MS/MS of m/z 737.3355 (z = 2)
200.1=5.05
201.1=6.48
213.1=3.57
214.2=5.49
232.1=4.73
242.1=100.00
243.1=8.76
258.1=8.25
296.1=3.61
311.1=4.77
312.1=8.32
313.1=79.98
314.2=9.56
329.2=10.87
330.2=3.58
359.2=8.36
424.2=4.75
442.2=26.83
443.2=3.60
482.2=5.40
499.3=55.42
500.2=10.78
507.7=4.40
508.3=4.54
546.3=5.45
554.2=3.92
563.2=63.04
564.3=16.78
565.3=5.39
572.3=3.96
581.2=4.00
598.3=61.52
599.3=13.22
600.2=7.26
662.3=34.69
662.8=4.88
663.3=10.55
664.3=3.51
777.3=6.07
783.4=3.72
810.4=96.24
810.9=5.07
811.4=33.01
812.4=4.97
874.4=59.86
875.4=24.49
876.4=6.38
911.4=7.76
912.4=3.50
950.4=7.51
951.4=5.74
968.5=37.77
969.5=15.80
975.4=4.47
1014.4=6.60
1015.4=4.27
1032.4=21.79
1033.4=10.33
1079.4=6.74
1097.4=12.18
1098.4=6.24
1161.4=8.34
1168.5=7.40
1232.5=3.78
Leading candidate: (+42.01)-AQAEGTPDVPSM(+15.99)GR
Probability correct: 0.99
Elemental formula: C59H96N18O24S; Calculated mass: 1472.6566 Da; Precursor mass error: -0.1 ppm; Protein match: Cytochrome b6-f complex iron-sulfur subunit (petC, Q114L6); Observed mass: 1472.656 Da; Order taken from the database: A1-Q2, P10-M12, G13-R14
Fragment annotation: 232.1 [y2]; 242.1 [b2]; 296.1 [b3-NH3]; 313.1 [b3]; 424.2 [b4-H2O]; 442.2 [b4]; 443.2 [b4 iso1]; 482.2 [b5-NH3]; 499.3 [b5]; 500.2 [b5 iso1]; 546.3 [y5-NH3]; 563.2 [y5]; 564.3 [y5 iso1]; 572.3 [a6]; 581.2 [y11 2+]; 600.2 [b6]; 662.3 [y6]; 777.3 [y7]; 874.4 [y8]; 875.4 [y8 iso1]; 911.4 [b9]; 912.4 [b9 iso1]; 975.4 [y9]; 1014.4 [y10-H2O]; 1032.4 [y10]; 1033.4 [y10 iso1]; 1161.4 [y11]; 1232.5 [y12]

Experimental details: Taxon: Trichodesmium erythraeum IMS101. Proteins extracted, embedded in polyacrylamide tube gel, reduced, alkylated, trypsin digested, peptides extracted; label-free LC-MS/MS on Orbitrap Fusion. Digestion protease: trypsin. Note that the instrument was Orbitrap Fusion. Fragment m/z values are accurate only to about 0.5.